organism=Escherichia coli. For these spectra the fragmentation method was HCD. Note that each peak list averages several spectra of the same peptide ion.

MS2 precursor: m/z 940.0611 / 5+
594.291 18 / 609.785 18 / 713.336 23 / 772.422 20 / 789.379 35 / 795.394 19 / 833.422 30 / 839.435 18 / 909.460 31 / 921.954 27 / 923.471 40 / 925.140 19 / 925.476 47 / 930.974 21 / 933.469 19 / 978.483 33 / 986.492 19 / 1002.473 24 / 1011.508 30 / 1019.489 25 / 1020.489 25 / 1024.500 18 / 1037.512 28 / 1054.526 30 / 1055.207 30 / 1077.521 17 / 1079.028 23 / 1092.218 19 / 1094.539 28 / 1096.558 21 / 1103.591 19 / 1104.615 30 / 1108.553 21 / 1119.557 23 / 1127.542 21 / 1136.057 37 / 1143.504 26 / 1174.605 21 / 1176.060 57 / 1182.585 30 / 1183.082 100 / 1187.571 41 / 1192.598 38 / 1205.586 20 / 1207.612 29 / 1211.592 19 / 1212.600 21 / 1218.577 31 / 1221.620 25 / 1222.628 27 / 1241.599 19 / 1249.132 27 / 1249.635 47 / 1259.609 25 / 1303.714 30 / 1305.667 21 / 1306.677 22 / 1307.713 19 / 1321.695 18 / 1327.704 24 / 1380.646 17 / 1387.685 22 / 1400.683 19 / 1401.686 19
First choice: GFPIDQLATDSNYLEVC(+57.02)YILLNGEKPTQEQYDEFKTTVTR (strong)
Formula: C209H319N51O70S
Share of listed intensity explained: 31%
From protein: Citrate synthase (gltA, P0ABH7)
Species: Escherichia coli
Marked peaks: 795.394 is y20³⁺, 921.954 is y15²⁺, 925.140 is y23³⁺, 925.476 is b9-H2O, 978.483 is y24³⁺, 1011.508 is y25³⁺, 1054.526 is y26³⁺, 1079.028 is y18²⁺, 1092.218 is y27³⁺, 1096.558 is y9, 1127.542 is b11-H2O, 1136.057 is y19²⁺, 1192.598 is y20²⁺, 1241.599 is b12-H2O, 1249.132 is y21²⁺, 1249.635 is y21²⁺ iso1, 1259.609 is b12, 1305.667 is y22²⁺, 1387.685 is y11